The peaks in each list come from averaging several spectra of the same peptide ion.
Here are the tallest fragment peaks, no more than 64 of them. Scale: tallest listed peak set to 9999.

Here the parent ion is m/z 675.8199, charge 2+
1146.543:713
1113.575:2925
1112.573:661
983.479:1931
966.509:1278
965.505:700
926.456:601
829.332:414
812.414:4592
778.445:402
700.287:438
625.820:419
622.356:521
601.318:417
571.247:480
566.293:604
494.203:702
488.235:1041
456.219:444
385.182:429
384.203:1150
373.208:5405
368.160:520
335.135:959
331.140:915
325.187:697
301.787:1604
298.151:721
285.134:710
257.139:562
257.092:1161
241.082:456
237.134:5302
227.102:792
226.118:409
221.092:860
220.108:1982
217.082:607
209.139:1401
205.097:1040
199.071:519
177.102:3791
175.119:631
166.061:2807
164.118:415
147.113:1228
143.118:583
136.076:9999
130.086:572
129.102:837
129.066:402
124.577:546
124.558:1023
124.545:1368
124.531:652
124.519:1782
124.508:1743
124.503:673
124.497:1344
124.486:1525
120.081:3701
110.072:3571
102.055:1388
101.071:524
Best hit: GFYGNPNLDPEK
Assignment confidence: 0.99
Mods: none
Formula: C61H87N15O20
Calculated monoisotopic mass: 1349.6252 Da
Backbone bonds with an ion: 8 of 11
Protein match: Vitamin B12 transporter BtuB (btuB, P06129)
Position in protein: 423-434
Protein's organism: Escherichia coli
Residues whose order the peaks leave open: G1-F2, P6-N7, P10-E11
Fragment assignments: imm. E at 102.055, imm. F at 120.081, y1-H2O at 129.102, y1-NH3 at 130.086, imm. Y at 136.076, y1 at 147.113, a2 at 177.102, b2 at 205.097, internal YG at 221.092, internal PE at 227.102, internal PNL at 325.187, internal YGN at 335.135, b3 at 368.160, y3 at 373.208, y4 at 488.235, y5 at 601.318, y7 at 812.414, y8 at 926.456, y9 at 983.479, y10 at 1146.543

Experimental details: The sample under study is from Escherichia coli. Fragmentation: HCD.